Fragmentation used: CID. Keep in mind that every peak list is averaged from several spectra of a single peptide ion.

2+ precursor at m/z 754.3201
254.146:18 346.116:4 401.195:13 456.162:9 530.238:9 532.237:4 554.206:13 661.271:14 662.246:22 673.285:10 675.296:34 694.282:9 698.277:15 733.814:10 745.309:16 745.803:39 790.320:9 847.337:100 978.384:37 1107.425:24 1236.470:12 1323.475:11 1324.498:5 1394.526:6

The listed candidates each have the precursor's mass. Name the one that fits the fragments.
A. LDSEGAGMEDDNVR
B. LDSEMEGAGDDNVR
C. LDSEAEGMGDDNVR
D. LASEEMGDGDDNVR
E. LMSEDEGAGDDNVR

The peptide is LASEEMGDGDDNVR (D).

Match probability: 0.99
Fragment annotation: y6 at 675.296, y7 at 790.320, y8 at 847.337, y9 at 978.384, y10 at 1107.425, y10^2 at 554.206, y11 at 1236.470, y12 at 1323.475, y12^2 at 662.246, y13 at 1394.526, b4 at 401.195, b5 at 530.238, b6 at 661.271, b3-H2O at 254.146, precursor-H2O^2 at 745.309, precursor-NH3^2 at 745.803, internal SEE at 346.116, y12 M+1 at 1324.498